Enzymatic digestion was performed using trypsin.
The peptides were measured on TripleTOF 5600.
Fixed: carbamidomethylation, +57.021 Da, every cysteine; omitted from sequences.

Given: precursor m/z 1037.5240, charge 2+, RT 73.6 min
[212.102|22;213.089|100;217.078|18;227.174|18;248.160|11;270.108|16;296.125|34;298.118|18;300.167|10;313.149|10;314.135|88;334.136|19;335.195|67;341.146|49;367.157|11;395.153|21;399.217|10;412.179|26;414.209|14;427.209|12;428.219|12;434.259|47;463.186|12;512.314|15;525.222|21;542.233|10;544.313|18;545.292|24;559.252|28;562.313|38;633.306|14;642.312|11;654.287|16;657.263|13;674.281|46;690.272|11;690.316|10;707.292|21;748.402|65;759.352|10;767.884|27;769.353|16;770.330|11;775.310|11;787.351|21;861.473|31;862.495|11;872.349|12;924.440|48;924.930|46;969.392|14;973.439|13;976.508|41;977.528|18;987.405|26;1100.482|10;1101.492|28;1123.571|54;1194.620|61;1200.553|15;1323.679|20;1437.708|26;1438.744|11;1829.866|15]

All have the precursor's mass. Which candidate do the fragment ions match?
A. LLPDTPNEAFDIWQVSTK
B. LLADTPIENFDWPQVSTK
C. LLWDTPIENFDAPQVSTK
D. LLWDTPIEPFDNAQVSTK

It is A, LLPDTPNEAFDIWQVSTK.

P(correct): 99%
Explained peaks: 248.160 = y2, 335.195 = y3, 434.259 = y4, 562.313 = y5, 748.402 = y6, 861.473 = y7, 976.508 = y8, 1123.571 = y9, 1194.620 = y10, 1323.679 = y11, 1437.708 = y12, 767.884 = y13(2+), 924.440 = y16(2+), 227.174 = b2, 544.313 = y5-H2O, 545.292 = y5-NH3, 759.352 = y13-NH3(2+), 1829.866 = y16-H2O, 296.125 = int PDT-H2O, 313.149 = int TPN, 314.135 = int PDT, 334.136 = int AFD, 341.146 = int PNE, 412.179 = int PNEA, 559.252 = int PNEAF, 674.281 = int PNEAFD